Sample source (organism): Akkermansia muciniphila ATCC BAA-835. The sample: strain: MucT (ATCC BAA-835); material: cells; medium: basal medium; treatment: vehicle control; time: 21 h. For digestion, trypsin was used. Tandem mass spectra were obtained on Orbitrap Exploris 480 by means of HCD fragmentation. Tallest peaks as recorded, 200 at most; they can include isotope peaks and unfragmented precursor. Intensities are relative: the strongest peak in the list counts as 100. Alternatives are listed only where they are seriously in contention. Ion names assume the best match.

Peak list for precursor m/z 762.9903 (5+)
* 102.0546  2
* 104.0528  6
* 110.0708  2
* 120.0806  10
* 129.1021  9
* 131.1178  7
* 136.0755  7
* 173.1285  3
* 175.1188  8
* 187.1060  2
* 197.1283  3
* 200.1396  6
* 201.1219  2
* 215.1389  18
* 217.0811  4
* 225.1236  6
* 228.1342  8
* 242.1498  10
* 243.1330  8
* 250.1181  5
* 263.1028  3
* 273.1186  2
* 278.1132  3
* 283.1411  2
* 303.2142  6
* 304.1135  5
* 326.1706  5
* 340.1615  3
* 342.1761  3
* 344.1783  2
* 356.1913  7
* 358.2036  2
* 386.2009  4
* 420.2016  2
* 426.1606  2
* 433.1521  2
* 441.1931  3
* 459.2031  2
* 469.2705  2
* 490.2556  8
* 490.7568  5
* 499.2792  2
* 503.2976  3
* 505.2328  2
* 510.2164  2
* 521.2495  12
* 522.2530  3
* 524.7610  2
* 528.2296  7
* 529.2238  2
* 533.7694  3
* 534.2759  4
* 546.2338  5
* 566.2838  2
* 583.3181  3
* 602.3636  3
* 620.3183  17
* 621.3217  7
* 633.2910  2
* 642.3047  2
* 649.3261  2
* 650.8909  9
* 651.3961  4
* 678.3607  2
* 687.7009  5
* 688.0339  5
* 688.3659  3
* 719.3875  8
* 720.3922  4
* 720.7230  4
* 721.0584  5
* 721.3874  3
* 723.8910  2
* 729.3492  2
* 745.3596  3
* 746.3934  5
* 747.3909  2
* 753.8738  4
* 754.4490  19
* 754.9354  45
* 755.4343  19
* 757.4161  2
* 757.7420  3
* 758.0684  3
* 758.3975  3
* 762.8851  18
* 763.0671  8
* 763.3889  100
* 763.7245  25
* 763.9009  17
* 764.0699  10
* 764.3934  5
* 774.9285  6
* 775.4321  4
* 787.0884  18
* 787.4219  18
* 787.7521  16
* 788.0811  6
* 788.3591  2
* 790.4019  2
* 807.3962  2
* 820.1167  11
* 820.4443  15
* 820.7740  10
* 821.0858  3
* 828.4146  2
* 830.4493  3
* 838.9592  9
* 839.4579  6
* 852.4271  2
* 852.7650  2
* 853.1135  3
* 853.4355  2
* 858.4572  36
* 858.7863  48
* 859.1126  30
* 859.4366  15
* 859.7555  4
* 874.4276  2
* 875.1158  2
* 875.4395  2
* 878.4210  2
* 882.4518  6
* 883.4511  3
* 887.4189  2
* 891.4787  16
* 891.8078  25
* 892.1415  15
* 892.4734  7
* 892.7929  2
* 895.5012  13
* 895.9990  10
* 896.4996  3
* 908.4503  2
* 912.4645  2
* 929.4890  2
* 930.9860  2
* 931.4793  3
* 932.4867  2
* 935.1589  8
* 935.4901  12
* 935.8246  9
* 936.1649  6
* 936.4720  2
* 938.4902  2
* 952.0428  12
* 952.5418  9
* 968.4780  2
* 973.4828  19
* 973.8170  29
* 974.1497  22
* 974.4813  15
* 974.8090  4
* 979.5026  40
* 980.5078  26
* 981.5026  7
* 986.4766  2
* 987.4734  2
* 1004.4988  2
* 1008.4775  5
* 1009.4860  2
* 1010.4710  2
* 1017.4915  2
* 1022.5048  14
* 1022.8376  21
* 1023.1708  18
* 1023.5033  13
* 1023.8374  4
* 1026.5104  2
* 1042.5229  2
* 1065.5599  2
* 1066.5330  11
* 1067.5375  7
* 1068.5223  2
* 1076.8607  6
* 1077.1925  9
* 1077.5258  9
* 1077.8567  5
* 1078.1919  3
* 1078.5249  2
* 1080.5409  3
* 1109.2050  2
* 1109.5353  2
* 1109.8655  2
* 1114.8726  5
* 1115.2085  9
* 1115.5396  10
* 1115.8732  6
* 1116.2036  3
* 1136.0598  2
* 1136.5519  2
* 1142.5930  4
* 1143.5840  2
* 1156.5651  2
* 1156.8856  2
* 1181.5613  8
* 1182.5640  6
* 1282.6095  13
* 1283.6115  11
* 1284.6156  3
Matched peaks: 175.1188 is y1 +R, 303.2142 is y2 +K, 503.2976 is y4 +AE, 602.3636 is y5 +V, 830.4493 is y14++, 687.7009 is y18+++, 787.0884 is y21+++ +AQV, 820.1167 is y22+++ +V, 858.4572 is y23+++ +D, 891.4787 is y24+++ +V, 935.1589 is y25+++ +M, 973.4828 is y26+++ +D, 1022.5048 is y27+++ +F, 1076.8607 is y28+++ +Y, 1114.8726 is y29+++ +N, 242.1498 is b2 +LQ, 356.1913 is b3 +N, 469.2705 is b4 +L, 583.3181 is b5 +N, 746.3934 is b6 +Y, 1008.4775 is b8 +FD, 225.1236 is b2-NH3, 566.2838 is b5-NH3, 729.3492 is b6-NH3, 875.4395 is b7-H2O, 342.1761 is internal-NLN, 102.0546 is imm(E), 104.0528 is imm(M), 120.0806 is imm(F), 136.0755 is imm(Y), 688.0339 is y18+++ M+1, 688.3659 is y18+++ M+2, 747.3909 is b6 M+1, 787.4219 is y21+++ M+1, 787.7521 is y21+++ M+2, 788.0811 is y21+++ M+3, 820.4443 is y22+++ M+1, 820.7740 is y22+++ M+2, 858.7863 is y23+++ M+1, 891.8078 is y24+++ M+1, 892.1415 is y24+++ M+2, 892.4734 is y24+++ M+3, 935.4901 is y25+++ M+1, 935.8246 is y25+++ M+2, 936.1649 is y25+++ M+3, 973.8170 is y26+++ M+1, 974.1497 is y26+++ M+2, 974.4813 is y26+++ M+3, 1009.4860 is b8 M+1, 1022.8376 is y27+++ M+1, 1023.1708 is y27+++ M+2, 1023.5033 is y27+++ M+3, 1077.1925 is y28+++ M+1, 1077.5258 is y28+++ M+2, 1077.8567 is y28+++ M+3, 1115.2085 is y29+++ M+1, 1115.5396 is y29+++ M+2, 1115.8732 is y29+++ M+3
Match: LQNLNYFDMVDVAQVGSTRPGYRDINIEVAEKR
Probability: 99%
Modified residues: none
Share of listed intensity explained: 40%
Bonds covered: 17 of 32
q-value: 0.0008
Protein: Outer membrane protein assembly factor BamA (Amuc_1053, B2UQZ4)